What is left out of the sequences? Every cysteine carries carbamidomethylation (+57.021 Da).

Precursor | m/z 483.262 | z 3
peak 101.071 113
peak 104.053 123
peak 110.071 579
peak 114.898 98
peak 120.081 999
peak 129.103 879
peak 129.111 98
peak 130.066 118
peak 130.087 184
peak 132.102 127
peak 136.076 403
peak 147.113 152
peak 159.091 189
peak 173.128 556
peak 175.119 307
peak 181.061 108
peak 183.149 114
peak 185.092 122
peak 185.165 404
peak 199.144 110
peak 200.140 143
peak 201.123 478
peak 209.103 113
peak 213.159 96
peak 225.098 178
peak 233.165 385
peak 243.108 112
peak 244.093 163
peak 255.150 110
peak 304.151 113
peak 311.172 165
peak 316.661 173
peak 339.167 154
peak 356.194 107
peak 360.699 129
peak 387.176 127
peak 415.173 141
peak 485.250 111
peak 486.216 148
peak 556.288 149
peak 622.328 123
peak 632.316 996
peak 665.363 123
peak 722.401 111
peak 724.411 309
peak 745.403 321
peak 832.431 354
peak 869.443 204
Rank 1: QNIFISIGGYHAK
Match confidence: near certain, 99%
Alternative assignments: none in contention
Modifications: none; Intensity explained: 58%
Marked peaks: a(1) = 101.071, imm. H = 110.071, imm. F = 120.081, y(1)-H2O = 129.103, y(1)-NH3 = 130.087, imm. Y = 136.076, y(1) = 147.113, y(2)-H2O = 200.140, y(2)-NH3 = 201.123, internal HA = 209.103, b(2)-H2O = 225.098, b(2) = 243.108, y(6)++ = 316.661, b(3)-NH3 = 339.167, b(3) = 356.194, internal GGYH = 415.173, b(4)-H2O = 485.250, y(6) = 632.316, y(7) = 745.403, y(8) = 832.431

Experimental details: Taxon: Caenorhabditis elegans. Recorded for this sample: material: whole animals, neuronal proteins labelled by TurboID; genotype: pan-neuronal pkc-1(A160E) gain of function; pan-neuronal TurboID; time: young adult; extract: streptavidin-enriched proteins, total peptides. Digestion enzyme: trypsin. Mass spectrometer Q Exactive HF, fragmentation HCD.